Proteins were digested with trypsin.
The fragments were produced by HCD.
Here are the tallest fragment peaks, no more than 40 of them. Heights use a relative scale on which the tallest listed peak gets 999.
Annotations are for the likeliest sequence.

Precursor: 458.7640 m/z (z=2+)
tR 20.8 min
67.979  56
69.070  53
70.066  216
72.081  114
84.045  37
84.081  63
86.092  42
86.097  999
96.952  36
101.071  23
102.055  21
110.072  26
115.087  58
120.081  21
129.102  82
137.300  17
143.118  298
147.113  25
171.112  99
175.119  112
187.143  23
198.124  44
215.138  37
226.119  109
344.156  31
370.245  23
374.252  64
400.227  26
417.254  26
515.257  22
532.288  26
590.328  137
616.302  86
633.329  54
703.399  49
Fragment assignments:
- y1 +R, 175.119
- y3 +K(+43.01)A, 417.254
- y4 +D, 532.288
- y5 +T, 633.329
- b2 +GL, 171.112
- y3-NH3, 400.227
- y4-NH3, 515.257
- y5-NH3, 616.302
- a2, 143.118
- internal IT-CO, 187.143
- internal IT, 215.138
- Imm-L/I, 86.097
Proposed peptide: GLITDK(+43.01)AR (85%)
Monoisotopic mass: 915.5138 Da
Explained intensity: 57%
Cleavages seen: 5 of 7
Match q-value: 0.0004
Measured neutral mass: 915.513 Da